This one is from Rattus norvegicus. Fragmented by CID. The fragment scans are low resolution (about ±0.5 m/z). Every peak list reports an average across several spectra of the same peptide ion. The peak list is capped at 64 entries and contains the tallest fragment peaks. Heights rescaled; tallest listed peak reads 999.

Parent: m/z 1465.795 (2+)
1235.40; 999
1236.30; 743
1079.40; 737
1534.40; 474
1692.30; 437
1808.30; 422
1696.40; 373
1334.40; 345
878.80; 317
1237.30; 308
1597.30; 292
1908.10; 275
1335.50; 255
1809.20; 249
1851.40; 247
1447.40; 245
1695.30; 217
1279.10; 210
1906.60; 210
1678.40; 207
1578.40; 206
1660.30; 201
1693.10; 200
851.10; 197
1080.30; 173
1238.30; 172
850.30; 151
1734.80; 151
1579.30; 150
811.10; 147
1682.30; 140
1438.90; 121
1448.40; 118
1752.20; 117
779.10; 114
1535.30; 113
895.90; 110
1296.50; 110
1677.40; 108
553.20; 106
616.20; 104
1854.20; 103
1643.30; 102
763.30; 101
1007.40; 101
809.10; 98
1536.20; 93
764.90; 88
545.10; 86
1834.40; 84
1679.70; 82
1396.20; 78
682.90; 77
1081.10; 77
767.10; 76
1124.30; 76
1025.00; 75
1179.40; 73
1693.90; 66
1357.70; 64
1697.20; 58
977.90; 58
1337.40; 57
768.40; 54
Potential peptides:
#1 IQVNDLLVEVDGTSLVGVTQSFAASVLR, probability 99%
Molecular formula: C129H216N34O43
Explained intensity: 44%
Protein match: Neurabin-2 (Ppp1r9b, O35274)
Location: 543-570
Peaks accounted for: 1235.40 (y12), 1236.30 (y12 13C), 1079.40 (y10), 1534.40 (y15), 1334.40 (y13), 1335.50 (y13 13C), 1447.40 (y14), 1906.60 (y19), 1080.30 (y10 13C), 850.30 (y8), 1734.80 (b17-18), 1448.40 (y14 13C), 779.10 (b7-17), 1535.30 (y15 13C), 553.20 (b5-17), 616.20 (y6), 763.30 (y7), 1007.40 (b9-17), 545.10 (y5), 1124.30 (y22(2+)), 768.40 (a7)